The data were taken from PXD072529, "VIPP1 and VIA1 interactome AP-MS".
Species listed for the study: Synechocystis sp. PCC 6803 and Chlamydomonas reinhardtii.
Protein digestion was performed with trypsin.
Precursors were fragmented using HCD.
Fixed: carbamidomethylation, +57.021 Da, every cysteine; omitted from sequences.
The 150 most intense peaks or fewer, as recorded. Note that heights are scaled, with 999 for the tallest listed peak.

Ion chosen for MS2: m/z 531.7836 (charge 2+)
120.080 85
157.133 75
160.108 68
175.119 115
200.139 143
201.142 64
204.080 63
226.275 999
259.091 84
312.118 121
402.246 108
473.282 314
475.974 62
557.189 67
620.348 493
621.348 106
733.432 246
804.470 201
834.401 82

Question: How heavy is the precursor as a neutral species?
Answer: It is 1061.553 Da, since (m/z − 1.00728) × 2 gives that value.

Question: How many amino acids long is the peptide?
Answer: Length: 9 residues.

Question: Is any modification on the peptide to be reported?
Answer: No reportable modification.

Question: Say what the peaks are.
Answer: 120.080 [imm(F)], 175.119 [y1], 259.091 [b2], 312.118 [b3-H2O], 402.246 [y3], 473.282 [y4], 620.348 [y5], 621.348 [y5 isotope], 733.432 [y6], 804.470 [y7]

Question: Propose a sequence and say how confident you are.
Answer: EEALFAVQR [almost certain, 99%]

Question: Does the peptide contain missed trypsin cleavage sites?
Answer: Zero.

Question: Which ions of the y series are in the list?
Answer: y1, y3, y4, y5, y6 and y7.